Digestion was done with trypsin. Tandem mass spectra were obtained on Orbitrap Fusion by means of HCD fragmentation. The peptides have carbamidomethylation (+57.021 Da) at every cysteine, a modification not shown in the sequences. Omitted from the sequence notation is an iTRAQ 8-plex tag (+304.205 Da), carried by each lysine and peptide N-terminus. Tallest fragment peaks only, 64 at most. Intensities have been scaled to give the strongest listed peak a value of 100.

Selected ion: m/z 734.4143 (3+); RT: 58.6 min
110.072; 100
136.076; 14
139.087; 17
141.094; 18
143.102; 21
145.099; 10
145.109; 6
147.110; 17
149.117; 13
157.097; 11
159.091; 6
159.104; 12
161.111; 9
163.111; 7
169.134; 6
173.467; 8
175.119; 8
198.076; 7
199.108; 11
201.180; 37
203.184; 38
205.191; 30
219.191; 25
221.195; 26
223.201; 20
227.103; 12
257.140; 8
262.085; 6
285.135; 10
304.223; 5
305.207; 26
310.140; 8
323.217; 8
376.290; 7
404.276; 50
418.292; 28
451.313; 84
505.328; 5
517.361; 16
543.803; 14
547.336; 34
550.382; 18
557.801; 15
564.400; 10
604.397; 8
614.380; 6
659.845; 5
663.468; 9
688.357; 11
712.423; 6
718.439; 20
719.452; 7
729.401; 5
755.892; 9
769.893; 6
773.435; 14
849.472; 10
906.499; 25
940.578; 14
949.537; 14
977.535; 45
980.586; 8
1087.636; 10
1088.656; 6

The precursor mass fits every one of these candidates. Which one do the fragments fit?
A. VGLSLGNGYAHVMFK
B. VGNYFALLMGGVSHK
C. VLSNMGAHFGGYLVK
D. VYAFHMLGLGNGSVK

The answer is C. In terms of matched b and y ions, the counts are 2 for A, 2 for B, 16 for C and 3 for D.

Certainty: very strong
Assignments: 451.31 is y1; 550.38 is y2; 663.47 is y3; 940.58 is y6; 1087.64 is y7; 404.28 is b1; 517.36 is b2; 604.40 is b3; 718.44 is b4; 849.47 is b5; 906.50 is b6; 977.54 is b7; 557.80 is b8++; 659.85 is b10++; 688.36 is b11++; 769.89 is b12++; 376.29 is a1; 949.54 is a7; 257.14 is int. HF-CO; 285.14 is int. HF; 110.07 is immonium H; 136.08 is immonium Y